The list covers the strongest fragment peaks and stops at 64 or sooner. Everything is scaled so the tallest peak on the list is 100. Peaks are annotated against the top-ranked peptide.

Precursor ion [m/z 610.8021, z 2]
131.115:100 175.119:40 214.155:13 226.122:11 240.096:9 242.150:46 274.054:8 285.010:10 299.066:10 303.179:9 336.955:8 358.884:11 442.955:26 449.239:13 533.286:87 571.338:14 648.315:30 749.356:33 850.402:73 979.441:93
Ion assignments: 175.119 y1, 303.179 y2, 533.286 y4, 648.315 y5, 749.356 y6, 850.402 y7, 979.441 y8, 242.150 b2, 214.155 a2
Putative IDs:
1. LQETTDVMQR: 99%
Modifications: none
Chemical formula: C49H85N15O19S
Theoretical neutral mass: 1219.5867 Da
Precursor mass error: +2.4 ppm
Intensity explained: 66%
Cleavages seen: 7 of 9
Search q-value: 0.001
Precursor neutral mass: 1219.590 Da
Specificity: one end was not made by the enzyme

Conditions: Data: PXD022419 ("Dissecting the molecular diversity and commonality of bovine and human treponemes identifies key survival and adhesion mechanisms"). Experimental condition: material: cell pellet. The digesting enzyme was trypsin. The instrument in this experiment was Q Exactive.